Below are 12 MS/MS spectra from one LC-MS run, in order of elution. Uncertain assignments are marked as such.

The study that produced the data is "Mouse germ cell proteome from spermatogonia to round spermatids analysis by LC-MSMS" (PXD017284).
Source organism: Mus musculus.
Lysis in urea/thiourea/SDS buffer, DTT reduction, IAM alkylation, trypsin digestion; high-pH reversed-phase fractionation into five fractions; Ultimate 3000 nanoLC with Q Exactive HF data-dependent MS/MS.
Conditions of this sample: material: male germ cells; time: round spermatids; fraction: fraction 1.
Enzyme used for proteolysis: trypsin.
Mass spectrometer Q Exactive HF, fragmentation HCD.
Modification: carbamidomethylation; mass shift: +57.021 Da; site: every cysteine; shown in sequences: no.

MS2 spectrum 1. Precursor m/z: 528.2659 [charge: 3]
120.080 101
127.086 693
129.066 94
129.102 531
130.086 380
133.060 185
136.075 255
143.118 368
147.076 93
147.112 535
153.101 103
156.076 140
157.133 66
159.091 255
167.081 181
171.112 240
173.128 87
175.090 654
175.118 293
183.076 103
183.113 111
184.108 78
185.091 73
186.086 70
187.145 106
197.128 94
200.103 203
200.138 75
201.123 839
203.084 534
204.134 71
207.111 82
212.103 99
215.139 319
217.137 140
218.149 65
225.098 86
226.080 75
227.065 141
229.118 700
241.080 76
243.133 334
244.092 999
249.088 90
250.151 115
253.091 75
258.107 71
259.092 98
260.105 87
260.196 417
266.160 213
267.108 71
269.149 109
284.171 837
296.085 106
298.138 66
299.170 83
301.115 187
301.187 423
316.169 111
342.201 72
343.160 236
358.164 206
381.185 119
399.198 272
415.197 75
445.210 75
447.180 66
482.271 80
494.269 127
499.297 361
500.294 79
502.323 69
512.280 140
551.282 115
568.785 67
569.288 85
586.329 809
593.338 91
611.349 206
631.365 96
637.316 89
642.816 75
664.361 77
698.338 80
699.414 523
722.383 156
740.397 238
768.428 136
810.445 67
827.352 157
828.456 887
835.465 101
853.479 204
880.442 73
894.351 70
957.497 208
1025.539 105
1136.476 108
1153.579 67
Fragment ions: 129.10 = y1-H2O; 130.09 = y1-NH3; 143.12 = a2; 147.11 = y1; 153.10 = b2-H2O; 171.11 = b2; 260.20 = y2; 299.17 = b3; 502.32 = y4; 568.79 = y9-NH3^2; 569.29 = y9-NH3^2 isotope; 631.37 = y5; 642.82 = y10^2; 698.34 = y11-NH3^2; 768.43 = y6; 1153.58 = y9
Candidate: VAQMQEQHELEIK (90%)

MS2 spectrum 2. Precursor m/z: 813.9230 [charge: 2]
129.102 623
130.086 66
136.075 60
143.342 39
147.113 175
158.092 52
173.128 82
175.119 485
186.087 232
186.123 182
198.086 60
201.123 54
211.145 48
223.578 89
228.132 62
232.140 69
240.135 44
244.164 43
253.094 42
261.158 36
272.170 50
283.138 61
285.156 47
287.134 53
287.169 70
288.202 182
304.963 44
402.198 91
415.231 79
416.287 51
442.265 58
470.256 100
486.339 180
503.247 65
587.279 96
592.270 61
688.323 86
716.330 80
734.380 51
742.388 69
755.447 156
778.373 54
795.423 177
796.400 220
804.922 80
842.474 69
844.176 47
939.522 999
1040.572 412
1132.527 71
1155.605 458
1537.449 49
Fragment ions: 158.09 = a2; 175.12 = y1; 186.09 = b2; 186.12 = internal GK; 287.13 = b3; 287.17 = internal TGK; 288.20 = y2; 402.20 = internal TGKD; 415.23 = internal QTGK; 486.34 = y4; 587.28 = b6; 688.32 = b7; 755.45 = y7; 804.92 = prec-H2O^2; 842.47 = y8; 939.52 = y9; 1040.57 = y10; 1155.61 = y11
Candidate: GQTGKDTPSPGDVVLR (99%)

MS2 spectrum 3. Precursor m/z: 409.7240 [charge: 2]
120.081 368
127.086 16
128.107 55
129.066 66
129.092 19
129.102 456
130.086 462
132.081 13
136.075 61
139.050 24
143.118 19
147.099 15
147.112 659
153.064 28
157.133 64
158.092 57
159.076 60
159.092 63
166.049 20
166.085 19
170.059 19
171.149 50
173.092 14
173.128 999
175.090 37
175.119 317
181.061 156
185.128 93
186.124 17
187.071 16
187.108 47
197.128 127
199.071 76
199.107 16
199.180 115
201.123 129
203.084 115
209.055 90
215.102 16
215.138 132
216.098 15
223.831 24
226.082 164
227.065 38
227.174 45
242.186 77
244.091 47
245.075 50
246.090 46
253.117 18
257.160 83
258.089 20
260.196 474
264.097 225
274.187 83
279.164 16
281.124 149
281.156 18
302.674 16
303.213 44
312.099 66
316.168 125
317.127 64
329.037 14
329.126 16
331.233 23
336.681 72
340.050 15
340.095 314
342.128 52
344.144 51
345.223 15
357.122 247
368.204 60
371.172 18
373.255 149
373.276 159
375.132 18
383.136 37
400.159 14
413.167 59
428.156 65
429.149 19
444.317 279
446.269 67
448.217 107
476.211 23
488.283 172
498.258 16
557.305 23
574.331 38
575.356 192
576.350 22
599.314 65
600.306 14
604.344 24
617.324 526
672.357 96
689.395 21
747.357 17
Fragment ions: 129.10 = y1-H2O; 130.09 = y1-NH3; 147.11 = y1; 216.10 = a2; 226.08 = b2-H2O; 227.07 = b2-NH3; 242.19 = y2-H2O; 244.09 = b2; 260.20 = y2; 316.17 = internal MAL; 317.13 = internal NMA; 357.12 = b3-H2O; 373.28 = y3; 375.13 = b3; 428.16 = b4-H2O; 444.32 = y4; 575.36 = y5; 689.40 = y6
Candidate: ENMALLK (99%)

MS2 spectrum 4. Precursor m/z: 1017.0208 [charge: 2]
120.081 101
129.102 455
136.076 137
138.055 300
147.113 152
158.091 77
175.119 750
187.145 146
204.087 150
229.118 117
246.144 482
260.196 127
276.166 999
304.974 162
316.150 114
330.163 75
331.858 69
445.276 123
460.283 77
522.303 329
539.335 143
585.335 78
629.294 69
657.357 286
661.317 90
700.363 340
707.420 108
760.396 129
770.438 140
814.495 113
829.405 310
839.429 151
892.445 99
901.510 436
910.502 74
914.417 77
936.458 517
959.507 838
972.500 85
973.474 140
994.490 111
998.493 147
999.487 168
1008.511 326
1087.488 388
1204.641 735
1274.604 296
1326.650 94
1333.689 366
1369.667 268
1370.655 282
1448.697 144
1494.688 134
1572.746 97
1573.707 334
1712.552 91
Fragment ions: 158.09 = y1-NH3; 175.12 = y1; 316.15 = b3; 522.30 = y5-NH3; 539.34 = y5; 585.34 = b5; 700.36 = b6; 707.42 = y7; 829.41 = b7; 959.51 = y18^2; 1008.51 = prec-NH3^2; 1204.64 = y12; 1333.69 = y13; 1448.70 = y14
Candidate: DVTLRDEPGSQQPAPGPIR (90%)

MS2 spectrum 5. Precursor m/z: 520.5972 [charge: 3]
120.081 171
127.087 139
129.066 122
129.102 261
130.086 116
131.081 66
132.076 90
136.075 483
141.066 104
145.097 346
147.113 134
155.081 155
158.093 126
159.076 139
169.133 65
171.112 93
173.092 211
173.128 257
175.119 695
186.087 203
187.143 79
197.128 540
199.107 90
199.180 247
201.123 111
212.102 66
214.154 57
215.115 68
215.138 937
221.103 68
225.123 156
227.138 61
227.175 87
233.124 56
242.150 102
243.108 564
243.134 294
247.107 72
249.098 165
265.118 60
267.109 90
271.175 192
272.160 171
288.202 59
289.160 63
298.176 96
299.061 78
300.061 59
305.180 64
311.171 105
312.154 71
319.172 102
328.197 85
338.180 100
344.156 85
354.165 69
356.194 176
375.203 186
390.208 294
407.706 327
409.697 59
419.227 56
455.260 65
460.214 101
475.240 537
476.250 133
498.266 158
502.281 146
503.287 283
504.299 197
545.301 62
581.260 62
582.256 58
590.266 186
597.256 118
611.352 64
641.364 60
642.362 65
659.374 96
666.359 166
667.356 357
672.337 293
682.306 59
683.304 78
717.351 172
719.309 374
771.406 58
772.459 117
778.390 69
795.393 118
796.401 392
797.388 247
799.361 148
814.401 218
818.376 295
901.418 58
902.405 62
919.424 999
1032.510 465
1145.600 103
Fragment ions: 136.08 = immonium Y; 145.10 = a2; 155.08 = b2-H2O; 158.09 = y1-NH3; 173.09 = b2; 175.12 = y1; 212.10 = b3-H2O; 243.11 = internal GGQ; 338.18 = y2; 344.16 = internal TGGQ; 356.19 = internal GGQI; 409.70 = y6^2; 460.21 = y7^2; 475.24 = y3; 590.27 = y4; 641.36 = b7; 719.31 = y5; 818.38 = y6; 901.42 = y7-H2O; 902.41 = y7-NH3; 919.42 = y7; 1032.51 = y8; 1145.60 = y9
Candidate: ATGGQIITVEDHYR (99%)

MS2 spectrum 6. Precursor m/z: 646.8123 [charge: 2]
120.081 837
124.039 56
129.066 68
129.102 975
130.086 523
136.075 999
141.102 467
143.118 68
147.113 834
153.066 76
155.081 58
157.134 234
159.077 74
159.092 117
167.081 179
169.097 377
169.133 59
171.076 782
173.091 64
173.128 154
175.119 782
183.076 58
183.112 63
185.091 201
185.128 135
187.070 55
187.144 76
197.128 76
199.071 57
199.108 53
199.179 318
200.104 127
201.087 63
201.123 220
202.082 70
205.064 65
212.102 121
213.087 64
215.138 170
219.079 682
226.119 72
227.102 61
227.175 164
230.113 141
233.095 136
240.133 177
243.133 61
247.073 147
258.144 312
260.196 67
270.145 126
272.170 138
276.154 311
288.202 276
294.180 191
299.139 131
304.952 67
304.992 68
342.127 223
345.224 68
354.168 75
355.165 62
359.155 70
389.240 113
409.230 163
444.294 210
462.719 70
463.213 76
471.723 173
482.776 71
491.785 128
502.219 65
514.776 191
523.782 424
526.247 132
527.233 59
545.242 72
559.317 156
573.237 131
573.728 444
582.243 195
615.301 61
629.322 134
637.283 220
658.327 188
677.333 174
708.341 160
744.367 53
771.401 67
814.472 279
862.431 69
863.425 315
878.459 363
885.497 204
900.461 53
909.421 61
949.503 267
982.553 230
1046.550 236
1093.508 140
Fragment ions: 129.10 = y1-H2O; 130.09 = y1-NH3; 147.11 = y1; 219.08 = a2; 247.07 = b2; 258.14 = y2-H2O; 270.15 = internal PAT; 276.15 = y2; 389.24 = y3; 514.78 = y9-H2O^2; 523.78 = y9^2; 878.46 = y7; 885.50 = y8-CH4SO; 949.50 = y8; 982.55 = y9-CH4SO; 1046.55 = y9
Candidate: DMPATQM[+15.9949]LLEK (99%)

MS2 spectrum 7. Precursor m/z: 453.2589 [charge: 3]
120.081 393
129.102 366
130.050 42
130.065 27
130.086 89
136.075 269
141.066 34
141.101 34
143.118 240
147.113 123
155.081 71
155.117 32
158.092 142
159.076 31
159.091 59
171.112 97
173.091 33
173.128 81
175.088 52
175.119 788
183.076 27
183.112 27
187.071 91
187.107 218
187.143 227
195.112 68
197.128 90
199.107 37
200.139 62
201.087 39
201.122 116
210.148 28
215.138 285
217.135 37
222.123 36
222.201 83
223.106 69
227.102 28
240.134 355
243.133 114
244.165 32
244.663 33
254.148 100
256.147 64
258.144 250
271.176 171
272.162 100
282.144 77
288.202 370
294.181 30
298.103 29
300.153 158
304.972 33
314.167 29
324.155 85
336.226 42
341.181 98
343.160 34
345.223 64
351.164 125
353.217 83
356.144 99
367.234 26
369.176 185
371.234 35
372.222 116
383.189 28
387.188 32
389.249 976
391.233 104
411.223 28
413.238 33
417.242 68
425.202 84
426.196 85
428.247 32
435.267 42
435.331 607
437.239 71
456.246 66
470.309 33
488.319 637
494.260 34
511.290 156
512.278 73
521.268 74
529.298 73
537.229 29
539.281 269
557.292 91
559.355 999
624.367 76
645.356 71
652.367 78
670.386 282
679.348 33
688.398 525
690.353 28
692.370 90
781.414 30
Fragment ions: 143.12 = internal GI-CO; 158.09 = y1-NH3; 159.08 = internal EG-CO; 171.11 = internal GI; 173.09 = internal EA-CO; 173.13 = internal VT-CO; 175.12 = y1; 183.08 = internal EA-H2O; 183.11 = internal VT-H2O; 187.07 = internal EG; 187.14 = internal TI-CO; 197.13 = internal TI-H2O; 201.09 = internal EA; 201.12 = internal VT; 215.14 = internal TI; 240.13 = b2-H2O; 243.13 = internal LE; 244.66 = y4^2; 254.15 = internal AVT-H2O; 258.14 = b2; 271.18 = y2-NH3; 272.16 = internal AVT; 282.14 = internal EGI-H2O; 288.20 = y2; 300.15 = internal EGI; 369.18 = b3-H2O; 372.22 = y3-NH3; 387.19 = b3; 389.25 = y3; 413.24 = internal EGIL; 426.20 = b4-H2O; 428.25 = internal KEGI; 470.31 = y4-H2O; 488.32 = y4; 529.30 = a5; 539.28 = b5-H2O; 557.29 = b5; 559.36 = y5; 652.37 = b6-H2O; 688.40 = y6; 781.41 = b7-H2O
Candidate: EKEGILEAVTIR (99%)

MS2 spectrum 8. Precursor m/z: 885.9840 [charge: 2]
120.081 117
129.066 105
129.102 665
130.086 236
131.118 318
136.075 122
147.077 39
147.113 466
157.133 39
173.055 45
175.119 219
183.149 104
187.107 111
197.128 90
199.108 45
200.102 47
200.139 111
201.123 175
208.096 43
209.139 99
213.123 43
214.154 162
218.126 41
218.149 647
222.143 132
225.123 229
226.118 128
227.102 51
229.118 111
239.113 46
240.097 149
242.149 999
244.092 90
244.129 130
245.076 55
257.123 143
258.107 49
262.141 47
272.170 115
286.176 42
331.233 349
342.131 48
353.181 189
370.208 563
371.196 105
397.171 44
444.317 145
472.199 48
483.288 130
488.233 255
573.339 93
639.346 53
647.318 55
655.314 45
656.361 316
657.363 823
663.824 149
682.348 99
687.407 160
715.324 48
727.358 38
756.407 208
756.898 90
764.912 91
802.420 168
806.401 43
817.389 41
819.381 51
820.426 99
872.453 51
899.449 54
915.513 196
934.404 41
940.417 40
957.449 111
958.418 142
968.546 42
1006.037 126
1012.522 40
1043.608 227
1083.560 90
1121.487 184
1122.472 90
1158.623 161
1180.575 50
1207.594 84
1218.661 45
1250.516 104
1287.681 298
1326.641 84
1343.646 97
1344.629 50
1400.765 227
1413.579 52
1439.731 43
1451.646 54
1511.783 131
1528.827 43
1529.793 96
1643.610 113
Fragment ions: 129.10 = y1-H2O; 130.09 = y1-NH3; 147.11 = y1; 214.15 = a2; 225.12 = b2-NH3; 226.12 = internal GVS-H2O; 242.15 = b2; 244.13 = internal GVS; 353.18 = b3-H2O; 371.20 = b3; 756.41 = y14-H2O^2; 756.90 = y14-NH3^2; 1400.77 = y13; 1511.78 = b14
Candidate: QLEDLIGVSLVPCSLK (40%)

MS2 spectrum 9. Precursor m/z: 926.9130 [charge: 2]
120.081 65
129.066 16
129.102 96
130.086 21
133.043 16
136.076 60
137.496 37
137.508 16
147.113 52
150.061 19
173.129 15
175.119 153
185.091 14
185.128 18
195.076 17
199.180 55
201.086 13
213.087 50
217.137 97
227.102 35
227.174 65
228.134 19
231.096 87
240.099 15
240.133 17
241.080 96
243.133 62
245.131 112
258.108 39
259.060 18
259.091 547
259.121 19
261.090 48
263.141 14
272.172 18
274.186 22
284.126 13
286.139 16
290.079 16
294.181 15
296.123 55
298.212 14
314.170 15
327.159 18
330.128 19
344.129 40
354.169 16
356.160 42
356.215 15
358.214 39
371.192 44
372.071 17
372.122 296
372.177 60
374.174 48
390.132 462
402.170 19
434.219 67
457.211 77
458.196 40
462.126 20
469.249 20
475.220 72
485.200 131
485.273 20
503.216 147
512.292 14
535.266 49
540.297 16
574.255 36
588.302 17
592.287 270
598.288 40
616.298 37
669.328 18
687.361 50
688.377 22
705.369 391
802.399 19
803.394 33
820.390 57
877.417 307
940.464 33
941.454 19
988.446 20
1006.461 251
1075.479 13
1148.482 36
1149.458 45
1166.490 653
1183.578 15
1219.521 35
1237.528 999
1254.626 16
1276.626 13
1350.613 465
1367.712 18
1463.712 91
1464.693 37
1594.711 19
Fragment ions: 133.04 = immonium C(cam); 175.12 = y1; 185.13 = internal LA; 199.18 = internal LL-CO; 217.14 = internal ML-CO; 227.17 = internal LL; 231.10 = a2; 241.08 = b2-H2O; 245.13 = internal ML; 259.09 = b2; 261.09 = internal EM; 274.19 = y2; 286.14 = internal GDI; 290.08 = internal CE; 298.21 = internal LLA; 356.16 = internal EML-H2O; 358.21 = internal MLL; 372.12 = b3-H2O; 374.17 = internal EML; 390.13 = b3; 434.22 = y3; 462.13 = internal CEGD; 475.22 = a4; 485.20 = b4-H2O; 503.22 = b4; 535.27 = y4; 588.30 = a5; 592.29 = y5; 598.29 = b5-H2O; 616.30 = b5; 669.33 = b6-H2O; 687.36 = y6-H2O; 705.37 = y6; 820.39 = y7; 877.42 = y8; 988.45 = y9-H2O; 1006.46 = y9; 1149.46 = y10-NH3; 1166.49 = y10; 1219.52 = y11-H2O; 1237.53 = y11; 1350.61 = y12; 1463.71 = y13
Candidate: EEMLLACEGDIGTCVR (99%)

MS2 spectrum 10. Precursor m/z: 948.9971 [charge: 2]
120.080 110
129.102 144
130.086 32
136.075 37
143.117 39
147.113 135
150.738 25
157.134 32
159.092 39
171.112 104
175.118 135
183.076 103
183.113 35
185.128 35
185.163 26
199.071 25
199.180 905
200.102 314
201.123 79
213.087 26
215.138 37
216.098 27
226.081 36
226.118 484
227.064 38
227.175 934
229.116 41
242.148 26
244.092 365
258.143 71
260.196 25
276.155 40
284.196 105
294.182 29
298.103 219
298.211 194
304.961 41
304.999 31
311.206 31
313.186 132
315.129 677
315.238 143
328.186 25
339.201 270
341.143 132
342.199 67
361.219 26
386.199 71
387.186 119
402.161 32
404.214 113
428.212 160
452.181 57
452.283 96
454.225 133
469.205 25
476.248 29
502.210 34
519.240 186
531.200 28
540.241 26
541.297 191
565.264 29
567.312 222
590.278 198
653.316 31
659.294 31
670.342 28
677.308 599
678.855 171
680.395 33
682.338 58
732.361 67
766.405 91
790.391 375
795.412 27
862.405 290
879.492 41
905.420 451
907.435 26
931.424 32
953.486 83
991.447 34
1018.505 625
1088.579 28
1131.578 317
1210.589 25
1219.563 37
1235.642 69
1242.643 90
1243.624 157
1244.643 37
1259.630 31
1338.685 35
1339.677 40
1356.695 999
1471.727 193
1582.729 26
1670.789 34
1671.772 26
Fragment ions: 129.10 = y1-H2O; 130.09 = y1-NH3; 147.11 = y1; 157.13 = internal LA-CO; 183.11 = internal IS-H2O; 185.13 = internal LA; 199.18 = a2; 200.10 = internal AQ; 201.12 = internal IS; 213.09 = internal DP; 216.10 = internal QD-CO; 226.12 = internal PQ; 227.18 = b2; 229.12 = internal LD; 242.15 = internal QI; 244.09 = internal QD; 258.14 = y2-H2O; 276.16 = y2; 298.21 = b3; 313.19 = internal LAQ; 315.13 = internal AQD; 339.20 = internal PQI; 341.14 = internal QDP; 342.20 = internal ILD; 386.20 = y3-H2O; 387.19 = y3-NH3; 402.16 = internal SADQ; 404.21 = y3; 428.21 = internal LAQD; 452.28 = internal PQIL; 469.21 = internal QDPQ; 502.21 = y4-NH3; 519.24 = y4; 541.30 = b5; 567.31 = internal PQILD; 590.28 = y5; 659.29 = y6-H2O; 670.34 = y12-NH3^2; 677.31 = y6; 678.86 = y12^2; 680.40 = internal PQILDI; 766.41 = b7; 790.39 = y7; 879.49 = b8; 905.42 = y8; 1018.51 = y9; 1131.58 = y10; 1338.69 = y12-H2O; 1339.68 = y12-NH3; 1356.70 = y12; 1471.73 = y13
Candidate: LLAQDPQILDISADQEK (99%)

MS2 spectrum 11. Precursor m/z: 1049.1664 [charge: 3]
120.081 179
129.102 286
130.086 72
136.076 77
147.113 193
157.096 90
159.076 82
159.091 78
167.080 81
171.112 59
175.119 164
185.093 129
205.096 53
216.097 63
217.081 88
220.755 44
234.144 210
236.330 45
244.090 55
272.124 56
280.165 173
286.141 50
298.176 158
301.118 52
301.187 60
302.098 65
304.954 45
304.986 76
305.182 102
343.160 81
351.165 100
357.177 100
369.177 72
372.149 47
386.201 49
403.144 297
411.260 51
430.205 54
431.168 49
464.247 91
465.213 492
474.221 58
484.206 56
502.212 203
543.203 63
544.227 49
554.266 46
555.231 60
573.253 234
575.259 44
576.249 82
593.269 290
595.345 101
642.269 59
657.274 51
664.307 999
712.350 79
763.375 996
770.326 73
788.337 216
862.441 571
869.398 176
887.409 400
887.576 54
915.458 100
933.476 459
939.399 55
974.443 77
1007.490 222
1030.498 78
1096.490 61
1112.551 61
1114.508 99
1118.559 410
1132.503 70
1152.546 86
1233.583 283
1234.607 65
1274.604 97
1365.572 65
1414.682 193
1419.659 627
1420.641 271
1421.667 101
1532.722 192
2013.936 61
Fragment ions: 129.10 = y1-H2O; 130.09 = y1-NH3; 147.11 = y1; 157.10 = internal PS-CO; 159.08 = internal AS; 167.08 = internal PS-H2O; 171.11 = internal VA; 185.09 = internal PS; 216.10 = internal SQ; 217.08 = b2; 234.14 = y2; 272.12 = internal SPS; 280.17 = internal PSL-H2O; 286.14 = internal ADV; 298.18 = internal PSL; 302.10 = internal DAD; 305.18 = y3; 343.16 = internal SSAP; 357.18 = internal ADVA; 369.18 = internal PSPS; 372.15 = internal DGQA; 386.20 = internal VASQ; 403.14 = b4; 411.26 = internal PSLL; 431.17 = internal AQCA; 465.21 = y4; 474.22 = a5; 484.21 = b5-H2O; 502.21 = b5; 555.23 = b6-H2O; 573.25 = b6; 575.26 = y5-H2O; 576.25 = y5-NH3; 593.27 = y5; 595.35 = internal PSPSLL; 642.27 = b7-H2O; 664.31 = y6; 763.38 = y7; 770.33 = b8-H2O; 788.34 = b8; 862.44 = y8; 869.40 = b9-H2O; 887.41 = b9; 915.46 = y18^2; 933.48 = y9; 974.44 = b10; 1007.49 = y20^2; 1114.51 = b12-H2O; 1118.56 = y11; 1132.50 = b12; 1233.58 = y12; 1234.61 = y25-H2O^2; 1419.66 = y14; 1532.72 = y15
Candidate: TDADVASQVSSAPSPSLLGEDGQAVVAQCASK (99%)

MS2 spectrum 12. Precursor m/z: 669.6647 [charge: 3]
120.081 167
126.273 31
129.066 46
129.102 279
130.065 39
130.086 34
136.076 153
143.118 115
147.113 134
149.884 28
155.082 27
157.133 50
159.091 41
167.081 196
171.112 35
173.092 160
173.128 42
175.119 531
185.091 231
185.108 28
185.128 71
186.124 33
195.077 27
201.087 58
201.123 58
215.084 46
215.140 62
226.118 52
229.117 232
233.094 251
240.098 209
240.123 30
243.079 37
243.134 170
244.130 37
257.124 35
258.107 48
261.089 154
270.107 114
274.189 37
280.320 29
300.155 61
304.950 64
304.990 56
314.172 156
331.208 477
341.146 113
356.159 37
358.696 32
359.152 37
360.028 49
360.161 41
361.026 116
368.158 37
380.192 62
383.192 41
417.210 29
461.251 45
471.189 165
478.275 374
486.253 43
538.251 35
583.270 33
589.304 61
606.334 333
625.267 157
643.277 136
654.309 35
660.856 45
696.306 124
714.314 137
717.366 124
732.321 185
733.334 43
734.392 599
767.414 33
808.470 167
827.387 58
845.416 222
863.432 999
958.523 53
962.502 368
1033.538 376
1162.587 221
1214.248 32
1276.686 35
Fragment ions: 120.08 = immonium F; 143.12 = internal AV-CO; 155.08 = internal AT-H2O; 157.13 = internal AL-CO; 171.11 = internal AV; 173.09 = internal AT; 175.12 = y1; 185.13 = internal AL; 201.09 = internal EA; 201.12 = internal LD-CO; 215.14 = internal LE-CO; 226.12 = internal ATA-H2O; 229.12 = internal LD; 233.09 = a2; 240.10 = internal EQ-H2O; 243.08 = b2-H2O; 243.13 = internal LE; 244.13 = internal ATA; 257.12 = internal QQ; 258.11 = internal EQ; 261.09 = b2; 274.19 = y2; 300.16 = internal LDA; 314.17 = internal ALE; 331.21 = y3; 356.16 = b3-H2O; 360.16 = internal MLD; 461.25 = y4-NH3; 471.19 = b4-H2O; 478.28 = y4; 589.30 = y5-NH3; 606.33 = y5; 643.28 = b6-H2O; 714.31 = b7-H2O; 717.37 = y6-NH3; 732.32 = b7; 734.39 = y6; 827.39 = b8-H2O; 863.43 = y7; 962.50 = y8; 1033.54 = y9; 1162.59 = y10
Candidate: EMLDATALEAVEQQFGVR (99%)